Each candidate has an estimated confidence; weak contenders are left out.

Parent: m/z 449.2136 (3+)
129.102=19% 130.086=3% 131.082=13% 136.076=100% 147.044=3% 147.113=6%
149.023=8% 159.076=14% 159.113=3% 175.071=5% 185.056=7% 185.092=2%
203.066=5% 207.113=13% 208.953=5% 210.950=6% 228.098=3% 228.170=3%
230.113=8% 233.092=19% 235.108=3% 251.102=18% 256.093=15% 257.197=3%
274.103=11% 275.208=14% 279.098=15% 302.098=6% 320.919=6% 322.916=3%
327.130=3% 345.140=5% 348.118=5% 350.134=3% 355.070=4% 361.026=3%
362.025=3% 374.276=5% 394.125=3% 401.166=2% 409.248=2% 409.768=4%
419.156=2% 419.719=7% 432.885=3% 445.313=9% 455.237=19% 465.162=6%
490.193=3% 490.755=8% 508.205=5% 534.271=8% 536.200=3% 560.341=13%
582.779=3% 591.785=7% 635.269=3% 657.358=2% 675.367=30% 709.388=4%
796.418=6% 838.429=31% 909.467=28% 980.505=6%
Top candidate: YDSAAYDDAVKK
Reliability: 99%
Other contenders: n/a
Precursor error: -0.6 ppm
Explained intensity: 83%
Backbone bonds with an ion: 11 of 11
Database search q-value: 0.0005
Observed mass: 1344.619 Da
Residues whose order the peaks leave open: none
Ion assignments:
- 136.076: Y immonium
- 838.429: y7
- 675.367: y6
- 909.467: y8
- 129.102: y1-H2O
- 455.237: y8 2+
- 251.102: a2
- 256.093: int(DSA-H2O)
- 279.098: b2
- 275.208: y2
- 159.076: int(SA)
- 560.341: y5
- 131.082: int(SA-CO)
- 207.113: int(AY-CO)
- 274.103: int(DSA)
- 445.313: y4
- 490.755: y9 2+
- 230.113: int(SAA)
- 534.271: y10 2+
- 419.719: y7 2+
- 591.785: y11 2+
- 185.056: int(DS-H2O)
- 302.098: int(DDA)
- 147.113: y1
- 980.505: y9
- 465.162: int(AYDD)
- 374.276: y3
- 345.140: int(DSAA)
- 203.066: int(DS)
- 508.205: b5
- 348.118: b3-H2O
- 175.071: int(DS-CO)
- 130.086: y1-NH3
- 582.779: y11-H2O 2+
- 257.197: y2-H2O
- 394.125: int(YDD)
- 235.108: int(AY)
- 228.170: int(VK)
- 350.134: int(AYD)
- 490.193: b5-H2O
- 419.156: b4-H2O
- 657.358: y6-H2O
- 401.166: int(DDAV)

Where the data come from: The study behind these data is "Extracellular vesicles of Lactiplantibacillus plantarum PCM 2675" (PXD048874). For digestion, trypsin was used. Data acquired on Q Exactive HF.